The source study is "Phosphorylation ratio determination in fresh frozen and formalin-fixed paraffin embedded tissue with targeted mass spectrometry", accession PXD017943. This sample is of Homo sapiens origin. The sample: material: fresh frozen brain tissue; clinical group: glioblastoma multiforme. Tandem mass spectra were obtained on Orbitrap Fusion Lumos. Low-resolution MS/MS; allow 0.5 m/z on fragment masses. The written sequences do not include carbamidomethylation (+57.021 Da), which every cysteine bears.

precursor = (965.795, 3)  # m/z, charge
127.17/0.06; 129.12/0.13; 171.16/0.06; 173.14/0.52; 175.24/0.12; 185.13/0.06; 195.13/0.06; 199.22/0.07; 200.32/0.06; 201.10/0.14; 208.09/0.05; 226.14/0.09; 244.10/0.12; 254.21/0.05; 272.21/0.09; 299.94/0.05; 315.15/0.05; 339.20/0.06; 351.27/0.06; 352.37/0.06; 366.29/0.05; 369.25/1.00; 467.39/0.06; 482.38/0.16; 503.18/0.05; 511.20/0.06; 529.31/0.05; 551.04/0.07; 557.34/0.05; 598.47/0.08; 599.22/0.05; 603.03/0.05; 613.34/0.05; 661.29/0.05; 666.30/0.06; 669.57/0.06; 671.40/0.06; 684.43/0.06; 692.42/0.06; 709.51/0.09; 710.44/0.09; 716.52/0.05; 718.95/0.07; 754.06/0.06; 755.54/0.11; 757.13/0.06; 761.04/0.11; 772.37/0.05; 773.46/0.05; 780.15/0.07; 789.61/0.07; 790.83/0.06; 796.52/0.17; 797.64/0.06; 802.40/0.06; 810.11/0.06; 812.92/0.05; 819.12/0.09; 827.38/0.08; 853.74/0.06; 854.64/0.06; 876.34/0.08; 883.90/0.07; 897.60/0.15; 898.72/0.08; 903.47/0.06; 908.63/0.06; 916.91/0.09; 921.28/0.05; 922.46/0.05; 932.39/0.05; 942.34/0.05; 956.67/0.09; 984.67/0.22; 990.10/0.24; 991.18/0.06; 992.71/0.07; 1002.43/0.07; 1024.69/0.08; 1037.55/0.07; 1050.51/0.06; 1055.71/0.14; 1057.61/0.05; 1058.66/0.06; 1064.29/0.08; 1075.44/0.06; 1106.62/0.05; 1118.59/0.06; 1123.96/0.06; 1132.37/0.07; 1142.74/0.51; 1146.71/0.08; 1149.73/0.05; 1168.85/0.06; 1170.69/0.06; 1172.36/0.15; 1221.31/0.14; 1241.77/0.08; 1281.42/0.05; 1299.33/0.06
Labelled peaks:
| m/z | ion |
|---|---|
| 175.24 | y_1 +R |
| 272.21 | y_2 +P |
| 369.25 | y_3 +P |
| 482.38 | y_4 +I |
| 709.51 | y_6 +NI |
| 796.52 | y_7 +S |
| 897.60 | y_8 +T |
| 984.67 | y_9 +S |
| 1055.71 | y_10 +A |
| 1142.74 | y_11 +S |
| 1241.77 | y_12 +V |
| 990.10 | y_20++ |
| 1221.31 | y_24++ |
| 201.10 | b_2 +TV |
| 956.67 | b_19++ |
| 1050.51 | b_21++ +ST |
| 254.21 | y_2-H2O |
| 351.27 | y_3-H2O |
| 1024.69 | y_21-H3PO4++ |
| 1299.33 | y_26-H3PO4++ |
| 819.12 | b_16-H2O++ |
| 173.14 | a_2 |
| 797.64 | y_7 isotope |
| 898.72 | y_8 isotope |
Top candidate: TVSS(+79.97)PPTS(+79.97)PRPGSAATVSASTSNIIPPR
Probability: 45%
Could also be: TVSS(+79.97)PPTSPRPGSAAT(+79.97)VSASTSNIIPPR 20%; TVS(+79.97)SPPTS(+79.97)PRPGSAATVSASTSNIIPPR 10%; TVSS(+79.97)PPTSPRPGS(+79.97)AATVSASTSNIIPPR 5%
The fragments leave the site open.
Protein: Signal recognition particle subunit SRP72 (SRP72, O76094); Location: 618-645; Taxon: Homo sapiens; Precursor neutral mass: 2894.363 Da